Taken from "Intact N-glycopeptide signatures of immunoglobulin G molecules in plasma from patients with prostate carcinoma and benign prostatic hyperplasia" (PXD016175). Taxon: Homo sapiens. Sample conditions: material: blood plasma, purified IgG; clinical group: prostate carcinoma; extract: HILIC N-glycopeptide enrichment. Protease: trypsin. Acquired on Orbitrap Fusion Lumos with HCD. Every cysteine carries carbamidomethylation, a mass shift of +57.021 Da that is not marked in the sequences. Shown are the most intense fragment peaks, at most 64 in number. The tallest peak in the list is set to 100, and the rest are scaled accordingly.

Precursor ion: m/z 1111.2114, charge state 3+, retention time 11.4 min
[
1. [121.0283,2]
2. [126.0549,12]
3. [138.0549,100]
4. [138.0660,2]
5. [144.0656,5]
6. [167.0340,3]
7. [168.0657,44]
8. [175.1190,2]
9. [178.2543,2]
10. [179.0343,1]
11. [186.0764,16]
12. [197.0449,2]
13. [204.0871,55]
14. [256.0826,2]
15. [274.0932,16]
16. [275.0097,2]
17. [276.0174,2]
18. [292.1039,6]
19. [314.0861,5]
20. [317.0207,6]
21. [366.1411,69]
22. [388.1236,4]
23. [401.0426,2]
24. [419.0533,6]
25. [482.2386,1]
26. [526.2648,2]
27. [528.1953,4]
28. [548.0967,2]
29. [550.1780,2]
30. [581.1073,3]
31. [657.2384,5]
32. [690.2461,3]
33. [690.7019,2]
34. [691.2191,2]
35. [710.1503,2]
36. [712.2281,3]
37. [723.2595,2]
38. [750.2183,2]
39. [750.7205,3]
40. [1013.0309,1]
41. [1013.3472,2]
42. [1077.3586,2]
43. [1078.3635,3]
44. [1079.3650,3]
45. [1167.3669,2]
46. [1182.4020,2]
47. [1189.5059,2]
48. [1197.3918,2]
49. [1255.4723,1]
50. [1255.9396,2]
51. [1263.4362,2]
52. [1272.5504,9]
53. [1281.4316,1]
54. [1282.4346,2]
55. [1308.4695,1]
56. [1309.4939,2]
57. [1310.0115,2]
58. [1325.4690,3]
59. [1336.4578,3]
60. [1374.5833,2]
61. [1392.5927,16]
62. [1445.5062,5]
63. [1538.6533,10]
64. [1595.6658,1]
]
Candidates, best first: {"FNWYVDGVEVHNAKTKPREEQYNSTYR as its M+1 isotope": "55%", "something unlisted": "45%"}
Explained peaks:
[
1. [121.0283,2] = unknown
2. [126.0549,12] = unknown
3. [138.0549,100] = unknown
4. [138.0660,2] = unknown
5. [144.0656,5] = unknown
6. [167.0340,3] = unknown
7. [168.0657,44] = unknown
8. [175.1190,2] = y1+
9. [178.2543,2] = unknown
10. [179.0343,1] = unknown
11. [186.0764,16] = unknown
12. [197.0449,2] = unknown
13. [204.0871,55] = unknown
14. [256.0826,2] = unknown
15. [274.0932,16] = unknown
16. [275.0097,2] = unknown
17. [276.0174,2] = unknown
18. [292.1039,6] = unknown
19. [314.0861,5] = unknown
20. [317.0207,6] = unknown
21. [366.1411,69] = unknown
22. [388.1236,4] = unknown
23. [401.0426,2] = unknown
24. [419.0533,6] = unknown
25. [482.2386,1] = unknown
26. [526.2648,2] = y4+
27. [528.1953,4] = unknown
28. [548.0967,2] = unknown
29. [550.1780,2] = unknown
30. [581.1073,3] = unknown
31. [657.2384,5] = unknown
32. [690.2461,3] = unknown
33. [690.7019,2] = unknown
34. [691.2191,2] = unknown
35. [710.1503,2] = unknown
36. [712.2281,3] = unknown
37. [723.2595,2] = unknown
38. [750.2183,2] = unknown
39. [750.7205,3] = unknown
40. [1013.0309,1] = unknown
41. [1013.3472,2] = unknown
42. [1077.3586,2] = unknown
43. [1078.3635,3] = unknown
44. [1079.3650,3] = unknown
45. [1167.3669,2] = unknown
46. [1182.4020,2] = unknown
47. [1189.5059,2] = y9+
48. [1197.3918,2] = unknown
49. [1255.4723,1] = unknown
50. [1255.9396,2] = unknown
51. [1263.4362,2] = unknown
52. [1272.5504,9] = unknown
53. [1281.4316,1] = unknown
54. [1282.4346,2] = unknown
55. [1308.4695,1] = unknown
56. [1309.4939,2] = unknown
57. [1310.0115,2] = unknown
58. [1325.4690,3] = unknown
59. [1336.4578,3] = unknown
60. [1374.5833,2] = unknown
61. [1392.5927,16] = unknown
62. [1445.5062,5] = unknown
63. [1538.6533,10] = unknown
64. [1595.6658,1] = unknown
]